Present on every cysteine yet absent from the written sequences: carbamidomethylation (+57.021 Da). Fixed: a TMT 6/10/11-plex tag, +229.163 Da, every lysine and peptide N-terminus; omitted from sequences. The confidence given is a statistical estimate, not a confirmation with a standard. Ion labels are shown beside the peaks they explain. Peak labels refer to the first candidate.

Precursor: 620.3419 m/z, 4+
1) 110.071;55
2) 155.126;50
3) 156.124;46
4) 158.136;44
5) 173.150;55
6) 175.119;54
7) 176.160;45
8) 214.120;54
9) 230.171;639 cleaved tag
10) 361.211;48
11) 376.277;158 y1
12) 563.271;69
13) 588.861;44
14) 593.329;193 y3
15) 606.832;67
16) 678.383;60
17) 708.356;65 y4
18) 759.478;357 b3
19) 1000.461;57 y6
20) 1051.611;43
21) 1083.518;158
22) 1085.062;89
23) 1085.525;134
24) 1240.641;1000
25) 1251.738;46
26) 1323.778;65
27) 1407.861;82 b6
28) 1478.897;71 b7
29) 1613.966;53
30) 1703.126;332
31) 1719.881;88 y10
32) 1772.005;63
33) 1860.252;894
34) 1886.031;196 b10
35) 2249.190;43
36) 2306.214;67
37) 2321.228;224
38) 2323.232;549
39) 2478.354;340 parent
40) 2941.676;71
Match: KGDYQKAYEDGCK
Posterior probability: 99%
Modified residues: only the fixed ones | Monoisotopic mass: 2477.3396 Da | Precursor error: -0.4 ppm | Backbone bonds with an ion: 6 of 12 | Measured neutral mass: 2477.338 Da | Residues the ladder does not order: K1-D3, Y4-K6, Y8-E9, G11-C12

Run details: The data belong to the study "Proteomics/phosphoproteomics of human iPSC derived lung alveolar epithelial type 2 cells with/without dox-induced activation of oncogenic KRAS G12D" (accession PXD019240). The sample under study is from Homo sapiens. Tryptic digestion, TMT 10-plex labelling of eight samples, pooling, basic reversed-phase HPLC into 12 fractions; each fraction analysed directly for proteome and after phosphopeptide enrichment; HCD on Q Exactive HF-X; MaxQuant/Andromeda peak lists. The sample: strain: iPSC line with NKX2-1 GFP and SFTPC tdTomato reporters; material: iPSC-derived alveolar epithelial type 2 cells; genotype: doxycycline-inducible KRAS G12D in AAVS1; extract: whole proteome; tmt mix: doxycycline vs vehicle. Digestion protease: trypsin. Data were collected on Q Exactive HF-X. Note that fragments of known charge are reported as if singly charged.